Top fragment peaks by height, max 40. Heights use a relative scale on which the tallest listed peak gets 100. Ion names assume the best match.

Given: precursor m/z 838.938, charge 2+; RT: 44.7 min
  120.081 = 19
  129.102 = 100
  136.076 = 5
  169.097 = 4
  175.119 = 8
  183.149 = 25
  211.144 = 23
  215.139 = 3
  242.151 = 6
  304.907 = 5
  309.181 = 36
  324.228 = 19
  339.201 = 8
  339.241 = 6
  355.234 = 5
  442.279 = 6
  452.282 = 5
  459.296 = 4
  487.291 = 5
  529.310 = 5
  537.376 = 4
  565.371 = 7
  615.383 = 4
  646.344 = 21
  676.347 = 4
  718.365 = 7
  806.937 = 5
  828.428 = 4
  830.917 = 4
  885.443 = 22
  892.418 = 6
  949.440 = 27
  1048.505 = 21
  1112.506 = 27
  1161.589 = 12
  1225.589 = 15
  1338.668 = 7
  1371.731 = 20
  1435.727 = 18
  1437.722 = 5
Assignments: 136.076: imm. Y | 175.119: y1 | 242.151: b2 | 324.228: int(PIL) | 339.201: b3 | 339.241: int(KPI) | 442.279: y4 | 452.282: b4 | 487.291: int(PILY) | 529.310: y5 | 537.376: a5 | 565.371: b5 | 676.347: y6 | 718.365: y13^2 | 806.937: precursor-CH4SO^2 | 885.443: y9-CH4SO | 892.418: y8 | 949.440: y9 | 1048.505: y10-CH4SO | 1112.506: y10 | 1161.589: y11-CH4SO | 1225.589: y11 | 1338.668: y12 | 1371.731: y13-CH4SO | 1435.727: y13
ID: (+42.01)-AKPILYGSEM(+15.99)SPAVR
Est. probability: 0.99
Modifications: acetylation on the N-terminus and oxidation on M10; Formula: C74H121N19O23S; Monoisotopic mass: 1675.8603 Da; Explained intensity: 51%; Bond coverage: 10 of 14; Protein match: Uncharacterized protein (HERILL_LOCUS6140, A0A7R8YRX3); Position in protein: 2-16; Taxon: Hermetia illucens; Precursor neutral mass: 1675.861 Da

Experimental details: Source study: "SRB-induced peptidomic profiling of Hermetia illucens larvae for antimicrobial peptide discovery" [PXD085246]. Origin (species): Hermetia illucens. Sample conditions: material: whole larvae; time: fifth-instar larvae, 24 h after challenge; treatment: untreated control; extract: 8 M urea lysate, ultrafiltration filtrate (peptides). No digest: the peptides were measured without adding a protease. MS instrument: Q Exactive HF-X | fragmentation: HCD.